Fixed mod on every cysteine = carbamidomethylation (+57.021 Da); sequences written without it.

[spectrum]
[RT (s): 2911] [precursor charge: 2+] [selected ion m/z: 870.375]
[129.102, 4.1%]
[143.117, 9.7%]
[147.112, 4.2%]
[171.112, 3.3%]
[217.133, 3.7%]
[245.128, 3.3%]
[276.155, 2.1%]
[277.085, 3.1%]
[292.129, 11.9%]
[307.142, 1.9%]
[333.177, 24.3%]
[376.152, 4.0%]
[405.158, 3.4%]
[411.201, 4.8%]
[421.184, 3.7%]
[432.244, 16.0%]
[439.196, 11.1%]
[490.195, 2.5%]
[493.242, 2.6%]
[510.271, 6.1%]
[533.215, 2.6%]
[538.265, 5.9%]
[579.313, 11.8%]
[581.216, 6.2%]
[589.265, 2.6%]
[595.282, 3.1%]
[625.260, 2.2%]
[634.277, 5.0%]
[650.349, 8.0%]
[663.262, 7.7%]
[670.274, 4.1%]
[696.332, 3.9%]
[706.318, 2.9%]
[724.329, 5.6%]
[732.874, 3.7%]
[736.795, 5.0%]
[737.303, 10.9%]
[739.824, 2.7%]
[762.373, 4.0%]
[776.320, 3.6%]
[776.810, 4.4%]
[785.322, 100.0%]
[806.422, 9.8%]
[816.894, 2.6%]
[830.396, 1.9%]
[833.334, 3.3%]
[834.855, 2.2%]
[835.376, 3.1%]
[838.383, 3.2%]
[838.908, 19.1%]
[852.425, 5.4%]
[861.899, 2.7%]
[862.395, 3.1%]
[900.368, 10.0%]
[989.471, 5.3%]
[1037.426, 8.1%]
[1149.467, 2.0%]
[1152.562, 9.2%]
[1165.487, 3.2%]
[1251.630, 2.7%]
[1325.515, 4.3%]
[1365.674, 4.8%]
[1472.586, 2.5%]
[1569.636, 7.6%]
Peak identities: y1-H2O 129.10; a2 143.12; y1 147.11; b2 171.11; int PF-CO 217.13; int PF 245.13; y2 307.14; int PFC 405.16; y4 421.18; int PFCQ 533.22; y5 581.22; y11^2 663.26; int PFCQH 670.27; y12^2 736.80; y7 737.30; y13-NH3^2 776.81; y13^2 785.32; int PFCQHY 833.33; y14^2 834.86; y8 900.37; y9 1037.43; y10 1165.49; y11 1325.52; y12 1472.59; y13 1569.64
Interpretation: AVPFCQHYGVCGGCK - near certain
Mods: only the fixed ones | Theoretical neutral mass: 1738.7378 Da | Backbone bonds with an ion: 12 of 14 | Observed mass: 1738.735 Da | Order taken from the database: G9-V10
Probable co-eluting peptide: M(+15.99)EVNVYNIKGEDTGR [z=2] - b2 277.09; b3 376.15; b4 490.20; b5 589.27; y6 634.28; y7 762.37; y10 1152.56; y11 1251.63; y12 1365.67

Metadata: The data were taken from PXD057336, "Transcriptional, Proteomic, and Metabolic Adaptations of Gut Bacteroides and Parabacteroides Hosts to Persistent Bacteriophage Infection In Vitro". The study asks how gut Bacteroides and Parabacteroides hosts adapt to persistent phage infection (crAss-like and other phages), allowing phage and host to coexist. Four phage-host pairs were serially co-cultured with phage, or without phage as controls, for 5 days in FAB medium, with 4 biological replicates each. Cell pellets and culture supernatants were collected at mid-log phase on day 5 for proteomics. Enzyme: trypsin. The measurements used Orbitrap Exploris 480 as the mass spectrometer and HCD for fragmentation.